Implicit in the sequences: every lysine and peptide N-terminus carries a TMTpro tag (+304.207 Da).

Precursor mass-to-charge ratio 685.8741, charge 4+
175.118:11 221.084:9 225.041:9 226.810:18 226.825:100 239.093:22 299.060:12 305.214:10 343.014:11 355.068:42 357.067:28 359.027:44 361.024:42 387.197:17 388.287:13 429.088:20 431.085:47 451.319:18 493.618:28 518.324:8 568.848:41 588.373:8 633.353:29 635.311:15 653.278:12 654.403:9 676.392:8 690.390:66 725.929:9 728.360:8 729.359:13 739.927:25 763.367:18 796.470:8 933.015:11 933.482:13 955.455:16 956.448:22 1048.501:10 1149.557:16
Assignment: VNDAKENVLTDGIQTFPDR
Certainty: secure
Elemental formula: C107[13C]14H196N28[15N]4O39 | Share of listed intensity explained: 35% | Measured neutral mass: 2739.467 Da | Order not shown by the fragments: V1-N2, A4-K5, E6-N7, T15-F16, P17-D18
Peak labels: 175.118 = y1, 305.214 = cleaved tag, 387.197 = y3, 518.324 = b2, 568.848 = b5^2, 633.353 = b3, 635.311 = y5, 676.392 = internal KEN, 690.390 = b7^2, 739.927 = b8^2, 763.367 = y6, 796.470 = b9^2, 933.015 = b12^2, 933.482 = y8, 1048.501 = y9, 1149.557 = y10

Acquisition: Enzyme: trypsin. Data acquired on Orbitrap Fusion Lumos.